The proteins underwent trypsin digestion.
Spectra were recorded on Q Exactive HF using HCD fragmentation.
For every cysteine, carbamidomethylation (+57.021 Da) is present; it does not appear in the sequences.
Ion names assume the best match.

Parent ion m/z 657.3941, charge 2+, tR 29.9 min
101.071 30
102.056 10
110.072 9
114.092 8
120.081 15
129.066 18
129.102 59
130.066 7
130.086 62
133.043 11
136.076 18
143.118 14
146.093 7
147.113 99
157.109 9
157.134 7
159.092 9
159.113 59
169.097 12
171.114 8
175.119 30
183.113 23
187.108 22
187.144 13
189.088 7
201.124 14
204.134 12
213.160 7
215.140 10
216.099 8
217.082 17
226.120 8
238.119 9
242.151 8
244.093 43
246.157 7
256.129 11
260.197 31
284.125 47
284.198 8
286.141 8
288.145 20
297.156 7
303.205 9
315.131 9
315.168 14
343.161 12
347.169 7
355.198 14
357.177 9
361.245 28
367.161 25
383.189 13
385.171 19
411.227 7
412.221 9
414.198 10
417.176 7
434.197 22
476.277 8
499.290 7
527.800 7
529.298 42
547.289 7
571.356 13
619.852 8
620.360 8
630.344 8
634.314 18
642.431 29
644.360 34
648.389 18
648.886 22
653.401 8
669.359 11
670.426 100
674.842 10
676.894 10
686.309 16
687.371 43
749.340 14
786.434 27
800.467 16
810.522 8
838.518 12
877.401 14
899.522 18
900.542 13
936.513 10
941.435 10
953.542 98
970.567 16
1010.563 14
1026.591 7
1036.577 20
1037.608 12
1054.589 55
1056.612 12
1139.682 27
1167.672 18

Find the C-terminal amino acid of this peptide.
Lysine, i.e. K.

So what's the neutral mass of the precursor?
The neutral mass is 1312.774 Da, from (m/z − 1.00728) × 2.

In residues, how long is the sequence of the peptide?
12 residues long.

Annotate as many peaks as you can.
y(1) +K (147.113), y(2) +I (260.197), y(3) +T (361.245), y(4) +D (476.277), y(6) +PA (644.360), b(5) (571.356), b(6) +V (670.426), b(8) +PA (838.518), b(9) +D (953.542), b(10) +T (1054.589), b(10)²⁺ (527.800), b(11) +I (1167.672), y(1)-H2O (129.102), y(1)-NH3 (130.086), y(5)-H2O (529.298), y(10)-H2O (1026.591), b(6)-NH3 (653.401), b(9)-NH3 (936.513), b(10)-H2O (1036.577), a(6) (642.431), a(8) (810.522), a(11) (1139.682), precursor-H2O²⁺ (648.389), precursor-NH3²⁺ (648.886), PAD internal (284.125), PADT internal (385.171)

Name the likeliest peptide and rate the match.
RLSITVPADTIK
Confidence in the match: 99%